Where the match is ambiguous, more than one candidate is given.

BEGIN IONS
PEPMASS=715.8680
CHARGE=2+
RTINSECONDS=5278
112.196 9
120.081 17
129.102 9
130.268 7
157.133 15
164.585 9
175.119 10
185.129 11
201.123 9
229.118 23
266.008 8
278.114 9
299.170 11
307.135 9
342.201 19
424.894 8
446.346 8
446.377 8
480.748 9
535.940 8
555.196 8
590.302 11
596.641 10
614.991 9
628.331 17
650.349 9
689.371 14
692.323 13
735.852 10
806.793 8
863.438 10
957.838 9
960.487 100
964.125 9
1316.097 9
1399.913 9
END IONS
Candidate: LDIEPSSVTWQR
Confidence in the match: 0.99
Matched intensity: 44%
Peak labels:
175.119,y1
590.302,y4
689.371,y5
863.438,y7
960.487,y8
480.748,y8++
229.118,b2
342.201,b3
201.123,a2

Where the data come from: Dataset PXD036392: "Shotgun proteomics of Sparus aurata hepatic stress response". The sample analysed here came from Sparus aurata. The sample: material: liver; trial: overcrowding; time: 54 days. Digestion of the proteins employed trypsin. Data acquired on Q Exactive.